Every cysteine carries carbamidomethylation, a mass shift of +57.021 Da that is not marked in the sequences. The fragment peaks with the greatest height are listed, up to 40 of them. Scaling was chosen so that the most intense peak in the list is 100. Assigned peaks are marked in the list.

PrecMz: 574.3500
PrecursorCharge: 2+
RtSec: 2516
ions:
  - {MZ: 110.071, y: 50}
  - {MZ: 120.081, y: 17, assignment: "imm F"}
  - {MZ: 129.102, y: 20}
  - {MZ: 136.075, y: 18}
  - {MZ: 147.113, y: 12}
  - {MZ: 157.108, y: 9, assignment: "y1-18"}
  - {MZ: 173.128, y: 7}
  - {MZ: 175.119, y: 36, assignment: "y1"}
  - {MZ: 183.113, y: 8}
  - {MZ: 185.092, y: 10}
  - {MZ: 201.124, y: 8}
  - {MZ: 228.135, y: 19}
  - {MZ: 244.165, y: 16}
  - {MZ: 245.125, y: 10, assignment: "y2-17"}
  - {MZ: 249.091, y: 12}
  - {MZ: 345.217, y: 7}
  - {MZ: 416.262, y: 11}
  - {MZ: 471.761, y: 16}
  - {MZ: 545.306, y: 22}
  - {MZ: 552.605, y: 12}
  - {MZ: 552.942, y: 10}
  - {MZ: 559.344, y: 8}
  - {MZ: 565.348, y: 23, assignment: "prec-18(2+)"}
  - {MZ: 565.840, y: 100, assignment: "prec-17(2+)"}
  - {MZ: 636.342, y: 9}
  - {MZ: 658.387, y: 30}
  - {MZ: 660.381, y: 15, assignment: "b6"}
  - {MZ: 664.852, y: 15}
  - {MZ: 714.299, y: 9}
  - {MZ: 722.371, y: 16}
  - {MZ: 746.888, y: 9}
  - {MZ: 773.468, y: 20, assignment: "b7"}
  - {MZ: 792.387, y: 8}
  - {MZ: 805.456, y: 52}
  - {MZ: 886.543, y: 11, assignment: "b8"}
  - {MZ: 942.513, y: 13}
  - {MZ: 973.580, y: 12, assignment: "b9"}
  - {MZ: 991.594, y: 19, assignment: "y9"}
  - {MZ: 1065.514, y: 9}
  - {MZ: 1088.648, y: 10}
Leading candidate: RGFSIVLISR
How sure: confident, 99%
Also possible: none close
Formula: C52H90N16O13
Monoisotopic mass: 1146.6873 Da
Error: -1.6 ppm
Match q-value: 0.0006
Neutral mass: 1146.685 Da
Order not shown by the fragments: G2-V6

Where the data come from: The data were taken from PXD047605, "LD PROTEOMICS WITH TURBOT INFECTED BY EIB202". Sampled organism(s): Scophthalmus maximus. Recorded for this sample: material: liver lipid droplets; time: 48 hours post-injection; treatment: PBS injection (control). Proteins were subjected to digestion with trypsin. Fragmentation was carried out by HCD, with Q Exactive HF as the instrument.